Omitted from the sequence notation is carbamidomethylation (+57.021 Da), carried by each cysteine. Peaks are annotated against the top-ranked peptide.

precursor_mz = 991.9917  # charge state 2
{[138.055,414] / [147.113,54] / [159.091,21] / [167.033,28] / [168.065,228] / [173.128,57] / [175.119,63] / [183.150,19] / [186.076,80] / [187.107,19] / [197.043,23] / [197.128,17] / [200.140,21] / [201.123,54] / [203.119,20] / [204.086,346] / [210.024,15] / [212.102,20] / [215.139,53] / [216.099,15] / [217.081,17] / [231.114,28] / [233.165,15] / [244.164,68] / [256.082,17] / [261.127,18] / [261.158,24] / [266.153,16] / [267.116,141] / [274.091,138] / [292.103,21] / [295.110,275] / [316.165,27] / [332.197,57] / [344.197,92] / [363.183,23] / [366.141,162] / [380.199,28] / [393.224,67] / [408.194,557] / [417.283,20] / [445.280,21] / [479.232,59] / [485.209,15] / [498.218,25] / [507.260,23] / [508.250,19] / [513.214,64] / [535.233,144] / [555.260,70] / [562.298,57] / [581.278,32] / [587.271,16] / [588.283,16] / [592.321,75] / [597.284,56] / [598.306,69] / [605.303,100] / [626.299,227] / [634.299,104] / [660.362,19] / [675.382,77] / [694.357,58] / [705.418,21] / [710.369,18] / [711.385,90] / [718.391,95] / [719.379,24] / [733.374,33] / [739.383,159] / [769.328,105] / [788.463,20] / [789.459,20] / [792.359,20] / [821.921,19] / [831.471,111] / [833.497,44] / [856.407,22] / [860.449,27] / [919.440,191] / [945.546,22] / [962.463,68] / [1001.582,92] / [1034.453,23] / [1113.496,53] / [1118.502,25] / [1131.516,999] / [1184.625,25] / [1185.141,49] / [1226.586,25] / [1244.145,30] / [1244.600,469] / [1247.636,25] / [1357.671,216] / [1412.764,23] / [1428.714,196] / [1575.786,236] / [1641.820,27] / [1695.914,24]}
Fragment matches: y1 +K at 147.113; y3 +SE at 363.183; y5 +GD at 535.233; y6 +V at 634.299; y7 +V at 733.374; y9 +GE at 919.440; y10 +D at 1034.453; y11 +P at 1131.516; y12 +L at 1244.600; y13 +I at 1357.671; y14 +A at 1428.714; y15 +F at 1575.786; b2 +M(+15.99)F at 295.110; b3 +I at 408.194; b4 +F at 555.260; b5 +A at 626.299; b6 +I at 739.383; y11-18 at 1113.496; y12-18 at 1226.586; b2-64 at 231.114; b3-64 at 344.197; b5-64 at 562.298; b6-64 at 675.382; b7-64 at 788.463; a2 at 267.116; a3 at 380.199; a5 at 598.306; a6 at 711.385; SE internal at 217.081; FI-28 internal at 233.165; FI internal at 261.158; IFA internal at 332.197; IFAI internal at 445.280; PDGEV internal at 498.218; PDGEVV internal at 597.284
Possible identities:
1) M(+15.99)FIFAILPDGEVVGDSEK [near certain]
Bonds covered: 13 of 17
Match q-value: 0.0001
Species: Homo sapiens
Stretches of unproven order: M1-F2, G10-E11, G14-D15, S16-E17

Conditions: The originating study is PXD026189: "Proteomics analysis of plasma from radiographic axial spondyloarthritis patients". The material is from Homo sapiens. Experimental condition: material: depleted plasma; time: baseline; treatment: none (pre-treatment); clinical group: axial spondyloarthritis, responder. Digested with trypsin. Which instrument? Q Exactive HF.